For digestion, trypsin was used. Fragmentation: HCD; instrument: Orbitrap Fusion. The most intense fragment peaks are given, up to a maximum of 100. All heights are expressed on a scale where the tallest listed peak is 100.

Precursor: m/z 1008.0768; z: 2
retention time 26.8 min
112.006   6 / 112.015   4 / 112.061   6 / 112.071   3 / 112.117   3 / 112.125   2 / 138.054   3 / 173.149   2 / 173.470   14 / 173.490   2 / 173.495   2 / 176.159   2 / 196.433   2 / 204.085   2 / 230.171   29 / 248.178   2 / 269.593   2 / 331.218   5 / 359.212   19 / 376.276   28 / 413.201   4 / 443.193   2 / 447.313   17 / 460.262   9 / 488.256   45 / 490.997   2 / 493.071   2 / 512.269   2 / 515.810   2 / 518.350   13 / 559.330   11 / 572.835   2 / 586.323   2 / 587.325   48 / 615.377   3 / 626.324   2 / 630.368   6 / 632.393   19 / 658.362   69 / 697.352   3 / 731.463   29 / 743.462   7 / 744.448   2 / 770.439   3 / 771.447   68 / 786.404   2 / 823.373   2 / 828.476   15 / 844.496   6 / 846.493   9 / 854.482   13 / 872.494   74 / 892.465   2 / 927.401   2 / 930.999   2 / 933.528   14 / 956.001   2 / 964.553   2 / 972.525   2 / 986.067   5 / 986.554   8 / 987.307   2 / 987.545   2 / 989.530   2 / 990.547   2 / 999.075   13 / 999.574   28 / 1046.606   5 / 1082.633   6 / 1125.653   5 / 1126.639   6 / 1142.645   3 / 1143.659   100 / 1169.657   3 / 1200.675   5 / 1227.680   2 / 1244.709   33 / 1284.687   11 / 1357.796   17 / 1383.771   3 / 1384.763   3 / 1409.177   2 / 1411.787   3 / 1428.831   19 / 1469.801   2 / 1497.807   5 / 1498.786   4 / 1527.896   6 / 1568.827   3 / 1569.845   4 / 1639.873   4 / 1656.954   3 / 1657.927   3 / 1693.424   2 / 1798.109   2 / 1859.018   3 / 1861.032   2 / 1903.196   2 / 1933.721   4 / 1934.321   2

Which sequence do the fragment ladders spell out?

The precursor is at m/z 1008.0768, its charge is 2+, and its neutral mass is 2014.139 Da.

y ions, from the C-terminus, starting at water plus a proton (19.018):
y1 376.276: +357.258 = K(+229.16)
y2 447.313: +71.037 = A
y3 518.350: +71.037 = A
y4 632.393: +114.043 = N
y5 731.463: +99.070 = V
y6 846.493: +115.030 = D
y7 933.528: +87.035 = S
y8 1046.606: +113.078 = L/I
y9 1143.659: +97.053 = P
y10 1244.709: +101.050 = T
y11 1357.796: +113.087 = L/I
y12 1428.831: +71.035 = A
y13 1527.896: +99.065 = V
y14 1656.954: +129.058 = E
The gap from the last y ion to the whole peptide (MH+) is 358.19, which corresponds to E with the terminal +229.16

b ions: N-terminus first, starting mass one proton (1.007):
b1 359.212: +358.205 = E with the terminal +229.16
b2 488.256: +129.044 = E
b3 587.325: +99.069 = V
b4 658.362: +71.037 = A
b5 771.447: +113.085 = L/I
b6 872.494: +101.047 = T
b8 1082.633: +210.139 = a mass that would fit L/I + P
b9 1169.657: +87.024 = S
b10 1284.687: +115.030 = D
b11 1383.771: +99.084 = V
b12 1497.807: +114.036 = N
b13 1568.827: +71.020 = A
b14 1639.873: +71.046 = A
Taking water and the last b ion from MH+ leaves 357.26 = K(+229.16)

The peptide in the match is [TMT6plex]-EEVALTPLSDVNAAK[TMT6plex], at 2014.135 Da by calculation. These steps cannot tell L from I.

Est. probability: 0.99
Peak identities: y1 = 376.276 | y2 = 447.313 | y3 = 518.350 | y4 = 632.393 | y5 = 731.463 | y6 = 846.493 | y7 = 933.528 | y8 = 1046.606 | y9 = 1143.659 | y10 = 1244.709 | y11 = 1357.796 | y12 = 1428.831 | y13 = 1527.896 | y14 = 1656.954 | b1 = 359.212 | b2 = 488.256 | b3 = 587.325 | b4 = 658.362 | b5 = 771.447 | b6 = 872.494 | b8 = 1082.633 | b9 = 1169.657 | b10 = 1284.687 | b11 = 1383.771 | b12 = 1497.807 | b13 = 1568.827 | b14 = 1639.873 | y6-H2O = 828.476 | y9-H2O = 1125.653 | y9-NH3 = 1126.639 | y10-NH3 = 1227.680 | y12-NH3 = 1411.787 | b6-H2O = 854.482 | a1 = 331.218 | a2 = 460.262 | a3 = 559.330 | a4 = 630.368 | a6 = 844.496 | a12 = 1469.801 | p-H2O++ = 999.075 | p-NH3++ = 999.574 | int PLSD = 413.201 | int PLSDV = 512.269 | tag ion = 230.171 | b11 13C = 1384.763